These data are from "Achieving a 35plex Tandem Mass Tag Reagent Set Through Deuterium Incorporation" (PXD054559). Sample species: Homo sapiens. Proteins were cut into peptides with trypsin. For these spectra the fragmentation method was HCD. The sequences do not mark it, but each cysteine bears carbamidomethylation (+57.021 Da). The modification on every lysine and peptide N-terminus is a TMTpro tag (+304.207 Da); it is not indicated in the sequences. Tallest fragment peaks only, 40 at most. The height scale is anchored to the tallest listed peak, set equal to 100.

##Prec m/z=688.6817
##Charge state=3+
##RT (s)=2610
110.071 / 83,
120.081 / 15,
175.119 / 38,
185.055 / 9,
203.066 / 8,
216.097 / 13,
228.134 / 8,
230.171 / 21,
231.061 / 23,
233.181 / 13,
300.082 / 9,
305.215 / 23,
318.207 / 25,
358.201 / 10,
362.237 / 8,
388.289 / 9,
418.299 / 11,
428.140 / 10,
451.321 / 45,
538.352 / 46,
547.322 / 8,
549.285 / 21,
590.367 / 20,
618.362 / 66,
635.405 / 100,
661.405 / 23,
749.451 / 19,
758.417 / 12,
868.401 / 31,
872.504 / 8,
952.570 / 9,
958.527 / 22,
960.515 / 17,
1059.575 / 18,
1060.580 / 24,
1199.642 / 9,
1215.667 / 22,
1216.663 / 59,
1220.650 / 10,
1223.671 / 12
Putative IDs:
1. EDFGDHTSLNVQLER (highly likely)
Explained intensity: 28%
Cleavages seen: 6 of 14
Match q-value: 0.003
Source protein: RB1-inducible coiled-coil protein 1 (RB1CC1, Q8TDY2)
Protein positions: 786-800
Taxon: Homo sapiens
Neutral mass: 2063.023 Da
Fragment annotation:
| m/z | ion |
|---|---|
| 175.12 | y1 |
| 758.42 | y6 |
| 958.53 | y8 |
| 1059.58 | y9 |
| 549.29 | b2 |
| 868.40 | b5 |
| 110.07 | imm H |
| 120.08 | imm F |
| 305.22 | whole tag |